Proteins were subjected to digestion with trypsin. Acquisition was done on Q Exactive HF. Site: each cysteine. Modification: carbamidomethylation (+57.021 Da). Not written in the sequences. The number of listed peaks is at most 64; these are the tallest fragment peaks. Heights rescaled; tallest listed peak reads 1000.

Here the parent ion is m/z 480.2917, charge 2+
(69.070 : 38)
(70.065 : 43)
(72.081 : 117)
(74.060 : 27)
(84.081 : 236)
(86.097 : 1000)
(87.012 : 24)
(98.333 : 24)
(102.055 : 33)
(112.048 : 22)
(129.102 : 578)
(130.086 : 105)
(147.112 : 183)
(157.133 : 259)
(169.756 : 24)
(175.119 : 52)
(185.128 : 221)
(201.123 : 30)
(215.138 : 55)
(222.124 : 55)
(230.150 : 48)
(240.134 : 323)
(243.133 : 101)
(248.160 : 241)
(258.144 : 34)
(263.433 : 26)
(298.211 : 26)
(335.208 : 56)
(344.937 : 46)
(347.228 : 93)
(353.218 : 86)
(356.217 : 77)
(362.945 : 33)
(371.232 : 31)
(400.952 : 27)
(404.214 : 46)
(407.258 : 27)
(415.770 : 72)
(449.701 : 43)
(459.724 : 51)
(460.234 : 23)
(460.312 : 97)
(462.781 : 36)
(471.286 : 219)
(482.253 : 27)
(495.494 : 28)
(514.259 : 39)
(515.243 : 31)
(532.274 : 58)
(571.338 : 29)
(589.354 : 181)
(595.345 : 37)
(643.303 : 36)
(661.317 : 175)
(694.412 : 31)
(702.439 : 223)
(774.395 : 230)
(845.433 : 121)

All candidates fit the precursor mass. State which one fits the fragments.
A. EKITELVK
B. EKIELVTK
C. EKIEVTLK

EKIELVTK, labeled B. Matched b and y fragment ions: 6 for A, 9 for B and 7 for C.

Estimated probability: 99%
Peak identities:
y1 +K	147.112
y2 +T	248.160
y3 +V	347.228
y4 +L	460.312
y5 +E	589.354
y6 +I	702.439
y7(2+) +K	415.770
b2 +EK	258.144
b3 +I	371.232
y1-H2O	129.102
y1-NH3	130.086
y5-H2O	571.338
y7-NH3(2+)	407.258
b2-H2O	240.134
b3-H2O	353.218
b5-H2O	595.345
b6-H2O	694.412
a1	102.055
a2	230.150
precursor-H2O(2+)	471.286
internal-VT	201.123
internal-IE-CO	215.138
internal-IE	243.133
internal-IEL	356.217
Imm-V	72.081
Imm-T	74.060
Imm-K-NH3	84.081
Imm-L/I	86.097
Apparently also in the isolation window: IAIEQAGEK, charge 2, m/z 479.76; its peaks: b2 185.128, b3 298.211, y4 404.214, y5 532.274, y6 661.317, y7 774.395, y8 845.433